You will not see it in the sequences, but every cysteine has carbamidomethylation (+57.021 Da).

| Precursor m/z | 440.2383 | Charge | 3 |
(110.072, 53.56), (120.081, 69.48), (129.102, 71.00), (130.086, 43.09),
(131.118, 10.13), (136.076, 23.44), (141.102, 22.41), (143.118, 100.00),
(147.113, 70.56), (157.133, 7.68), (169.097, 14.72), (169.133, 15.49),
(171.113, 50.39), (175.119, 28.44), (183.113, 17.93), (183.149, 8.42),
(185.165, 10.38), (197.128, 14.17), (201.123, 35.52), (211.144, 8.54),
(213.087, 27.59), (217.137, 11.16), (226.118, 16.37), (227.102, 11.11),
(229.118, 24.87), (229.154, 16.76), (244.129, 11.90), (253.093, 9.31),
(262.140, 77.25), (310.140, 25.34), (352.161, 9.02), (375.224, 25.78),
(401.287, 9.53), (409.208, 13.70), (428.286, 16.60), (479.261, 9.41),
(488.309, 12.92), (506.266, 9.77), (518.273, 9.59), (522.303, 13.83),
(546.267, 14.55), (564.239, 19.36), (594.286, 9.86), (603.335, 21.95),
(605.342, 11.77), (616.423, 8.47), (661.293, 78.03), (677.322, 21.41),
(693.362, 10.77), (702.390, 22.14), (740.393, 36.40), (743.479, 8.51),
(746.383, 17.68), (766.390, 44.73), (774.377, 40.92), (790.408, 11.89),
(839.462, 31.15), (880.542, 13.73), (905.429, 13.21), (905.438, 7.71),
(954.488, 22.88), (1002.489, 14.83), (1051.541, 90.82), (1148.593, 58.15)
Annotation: y1 (147.11); y2 (262.14); y3 (375.22); y4 (488.31); y5 (603.34); y6 (740.39); y7 (839.46); y8 (954.49); y9 (1051.54); y10 (1148.59); b2 (171.11); y1-18 (129.10); y1-17 (130.09); y2-18 (244.13); a2 (143.12); internal AP-28 (141.10); internal AP (169.10); internal DL-28 (201.12); internal PD (213.09); internal DL (229.12); internal HD (253.09); internal PPD (310.14); internal DVH (352.16); internal PPDV (409.21); internal HDLI (479.26); internal PPDVH (546.27); internal PDVHD (564.24); internal PPDVHD (661.29); internal PDVHDL (677.32); H immonium (110.07)
Putative IDs:
* VAPPDVHDLIDK (99%)
Molecular formula: C59H95N15O19
Calculated mass: 1317.6929 Da
Matched intensity: 66%
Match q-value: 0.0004
Stretches of unproven order: V1-A2

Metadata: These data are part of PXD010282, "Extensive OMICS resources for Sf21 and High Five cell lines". Species listed for the study: Spodoptera frugiperda and Trichoplusia ni. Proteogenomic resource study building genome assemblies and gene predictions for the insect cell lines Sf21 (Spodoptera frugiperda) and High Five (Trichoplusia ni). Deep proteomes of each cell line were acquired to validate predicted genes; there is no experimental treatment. The sample: strain: Sf21; material: cells; extract: tryptic peptides, high pH reversed-phase prefractionated; method: MaxQuant Andromeda peak list, HCD FTMS. Digestion: trypsin. The peak lists were processed by MaxQuant, which moves fragments of known charge to their 1+ m/z.